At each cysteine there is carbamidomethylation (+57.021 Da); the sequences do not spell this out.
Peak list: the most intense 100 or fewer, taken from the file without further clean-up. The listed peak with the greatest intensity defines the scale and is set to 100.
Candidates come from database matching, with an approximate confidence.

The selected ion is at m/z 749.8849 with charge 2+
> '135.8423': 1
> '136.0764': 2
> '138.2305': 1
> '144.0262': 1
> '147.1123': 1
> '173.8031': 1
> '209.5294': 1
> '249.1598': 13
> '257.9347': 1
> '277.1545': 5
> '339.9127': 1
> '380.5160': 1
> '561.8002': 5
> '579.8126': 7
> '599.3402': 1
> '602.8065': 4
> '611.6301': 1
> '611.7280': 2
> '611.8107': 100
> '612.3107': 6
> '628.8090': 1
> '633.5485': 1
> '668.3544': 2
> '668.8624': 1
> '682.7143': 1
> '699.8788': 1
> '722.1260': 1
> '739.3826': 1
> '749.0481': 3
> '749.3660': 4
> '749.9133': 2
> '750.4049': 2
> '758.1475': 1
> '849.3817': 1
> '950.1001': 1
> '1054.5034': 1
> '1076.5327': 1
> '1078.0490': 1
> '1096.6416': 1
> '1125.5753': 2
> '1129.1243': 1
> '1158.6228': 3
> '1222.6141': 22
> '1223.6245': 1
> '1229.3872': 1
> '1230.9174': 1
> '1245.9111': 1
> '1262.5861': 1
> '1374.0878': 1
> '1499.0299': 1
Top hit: YIPGTK(succ)M(ox)AFGGLK
Confidence: fairly confident, 85%
Next best: anything else (doubtful, 15%)
Mods: succinylation on K6 and oxidation on M7 | Molecular formula: C69H107N15O20S | Mass error: +1.0 ppm | Explained intensity: 79% | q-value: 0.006 | Source protein: Cytochrome c isoform 1 (CYC1, P00044) | Residues: 80-92 | Measured neutral mass: 1497.755 Da | Order not shown by the fragments: P3-K6, M7-L12
Marked peaks:
- Imm-Y, 136.0764
- y1, 147.1123
- a2, 249.1598
- b2, 277.1545
- y11-CH4SO^2, 579.8126
- y11-H2O^2, 602.8065
- y11^2, 611.8107
- y11^2 iso1, 612.3107
- y12^2, 668.3544
- y12^2 iso1, 668.8624
- y7, 739.3826
- y11-CH4SO, 1158.6228
- y11, 1222.6141
- y11 iso1, 1223.6245

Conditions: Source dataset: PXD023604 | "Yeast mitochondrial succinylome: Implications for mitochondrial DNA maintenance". The biological source of the sample is Saccharomyces cerevisiae. Sample conditions: material: mitochondria (mitoplasts); genotype: wild type; extract: anti-succinyllysine enrichment. Digestion: trypsin. Peptides were fragmented with HCD and the spectra were recorded on LTQ Orbitrap Elite.